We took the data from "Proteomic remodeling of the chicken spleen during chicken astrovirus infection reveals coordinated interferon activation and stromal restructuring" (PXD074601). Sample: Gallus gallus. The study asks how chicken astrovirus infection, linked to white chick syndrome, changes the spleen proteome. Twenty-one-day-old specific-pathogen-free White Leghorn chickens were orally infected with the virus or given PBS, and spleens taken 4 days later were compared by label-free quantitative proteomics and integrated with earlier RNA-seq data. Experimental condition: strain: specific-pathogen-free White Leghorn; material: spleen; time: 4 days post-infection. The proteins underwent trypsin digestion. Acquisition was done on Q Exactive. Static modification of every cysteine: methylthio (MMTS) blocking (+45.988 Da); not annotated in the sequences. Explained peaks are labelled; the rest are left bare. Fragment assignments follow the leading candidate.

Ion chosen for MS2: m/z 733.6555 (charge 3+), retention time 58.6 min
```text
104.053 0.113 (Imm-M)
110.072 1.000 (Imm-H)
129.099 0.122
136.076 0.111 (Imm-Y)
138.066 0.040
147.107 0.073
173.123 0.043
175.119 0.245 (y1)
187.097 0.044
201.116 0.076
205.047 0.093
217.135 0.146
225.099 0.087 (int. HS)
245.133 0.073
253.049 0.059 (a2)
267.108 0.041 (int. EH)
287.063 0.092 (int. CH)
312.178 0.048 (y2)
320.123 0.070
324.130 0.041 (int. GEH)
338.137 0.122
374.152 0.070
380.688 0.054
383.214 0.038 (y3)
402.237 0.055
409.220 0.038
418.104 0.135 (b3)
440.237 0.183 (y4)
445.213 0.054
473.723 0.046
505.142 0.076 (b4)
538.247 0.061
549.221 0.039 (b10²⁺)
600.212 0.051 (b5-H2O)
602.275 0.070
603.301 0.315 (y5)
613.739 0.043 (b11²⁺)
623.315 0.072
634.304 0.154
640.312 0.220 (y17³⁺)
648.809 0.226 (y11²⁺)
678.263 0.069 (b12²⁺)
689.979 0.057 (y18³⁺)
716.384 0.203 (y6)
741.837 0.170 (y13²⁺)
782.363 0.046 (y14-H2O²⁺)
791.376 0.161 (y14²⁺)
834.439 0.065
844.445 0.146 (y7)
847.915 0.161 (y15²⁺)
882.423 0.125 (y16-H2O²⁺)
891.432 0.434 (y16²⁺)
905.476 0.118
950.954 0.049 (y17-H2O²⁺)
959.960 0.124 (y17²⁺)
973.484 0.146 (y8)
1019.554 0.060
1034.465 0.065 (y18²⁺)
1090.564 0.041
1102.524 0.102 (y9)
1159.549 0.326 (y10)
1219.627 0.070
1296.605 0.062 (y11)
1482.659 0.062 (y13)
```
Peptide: MCHSLVGEHGEEQLYGAHR [confident]
PTMs: only the fixed ones
Molecular formula: C91H139N29O29S3
Monoisotopic mass: 2197.9456 Da
Bond coverage: 17 of 18
Protein match: Marginal zone B and B1 cell specific protein (MZB1, A0A8V0XSZ9)
Protein positions: 140-158
Species: Gallus gallus
Stretches of unproven order: G7-E8